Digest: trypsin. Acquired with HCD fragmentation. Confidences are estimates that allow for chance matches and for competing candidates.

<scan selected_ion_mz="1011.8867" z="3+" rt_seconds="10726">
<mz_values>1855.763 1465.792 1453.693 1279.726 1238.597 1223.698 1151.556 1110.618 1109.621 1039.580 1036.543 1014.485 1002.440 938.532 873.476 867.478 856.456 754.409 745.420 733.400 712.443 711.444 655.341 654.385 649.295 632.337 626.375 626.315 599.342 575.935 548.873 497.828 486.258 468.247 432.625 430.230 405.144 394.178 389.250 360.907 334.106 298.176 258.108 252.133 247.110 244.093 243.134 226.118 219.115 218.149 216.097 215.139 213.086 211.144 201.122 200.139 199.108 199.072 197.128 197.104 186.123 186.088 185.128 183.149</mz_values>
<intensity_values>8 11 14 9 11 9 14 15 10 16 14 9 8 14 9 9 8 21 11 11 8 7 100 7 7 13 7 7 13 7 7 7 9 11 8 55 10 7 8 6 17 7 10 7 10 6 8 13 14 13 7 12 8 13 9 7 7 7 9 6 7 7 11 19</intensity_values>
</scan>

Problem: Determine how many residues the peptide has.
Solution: 30 amino acid residues.

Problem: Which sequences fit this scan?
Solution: GVDTLLGKPVEVAADM(ox)VVLATAIVPQPDAK
Confidence in the match: 99%

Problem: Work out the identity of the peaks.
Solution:
y2: 218.149
y4: 430.230
y6: 655.341
y7: 754.409
y9: 938.532
y10: 1039.580
y11: 1110.618
y12: 1223.698
b5: 486.258
b6: 599.342
b11: 1109.621
b13: 1279.726
b15: 1465.792
b15++: 733.400
b17++: 856.456
y2-H2O: 200.139
y2-NH3: 201.122
b5-H2O: 468.247
LA internal: 185.128
GK internal: 186.123
PV internal: 197.128
PD internal: 213.086
TL internal: 215.139
M(ox)V-CO internal: 219.115
PQ internal: 226.118
M(ox)V internal: 247.110
AAD internal: 258.108
ADM(ox) internal: 334.106
AADM(ox) internal: 405.144

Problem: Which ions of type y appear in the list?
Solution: y2, y4, y6, y7, y9, y10, y11 and y12.